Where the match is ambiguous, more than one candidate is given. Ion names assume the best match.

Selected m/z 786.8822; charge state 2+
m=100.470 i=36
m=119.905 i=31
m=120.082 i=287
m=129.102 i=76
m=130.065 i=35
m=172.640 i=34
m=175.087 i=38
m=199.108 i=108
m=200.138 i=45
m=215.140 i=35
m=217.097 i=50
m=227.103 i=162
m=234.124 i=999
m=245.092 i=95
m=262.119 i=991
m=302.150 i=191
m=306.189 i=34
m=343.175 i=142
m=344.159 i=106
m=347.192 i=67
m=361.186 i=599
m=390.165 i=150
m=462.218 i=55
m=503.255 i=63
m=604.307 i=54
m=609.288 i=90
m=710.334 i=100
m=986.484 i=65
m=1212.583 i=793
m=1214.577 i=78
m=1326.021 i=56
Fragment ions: y3 +AEK = 347.19 | y4 +D = 462.22 | y5 +F = 609.29 | y6 +T = 710.33 | y8 +YL = 986.48 | y10 +PE = 1212.58 | b2 +NF = 262.12 | b3 +V = 361.19 | y1-H2O = 129.10 | b2-NH3 = 245.09 | b3-H2O = 343.18 | b3-NH3 = 344.16 | a2 = 234.12 | int. PE-CO = 199.11 | int. LT = 215.14 | int. PE = 227.10 | int. PEY = 390.17 | imm. F = 120.08
Ranked matches:
#1 NFVPEYLTFDAEK (prob. 99%)
Chemical formula: C74H105N15O23 | Precursor mass error: -0.6 ppm | Matched intensity: 87% | Cleavage: one end was not made by the enzyme | Order not fixed by the main ion series: N1-F2, P4-E5, Y6-L7, A11-K13

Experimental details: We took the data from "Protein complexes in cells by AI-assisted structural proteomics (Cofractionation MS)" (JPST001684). The sample under study is from Bacillus subtilis subsp. subtilis str. 168. Conditions of this sample: strain: 168. The digest was prepared with trypsin. The spectra were recorded on Q Exactive.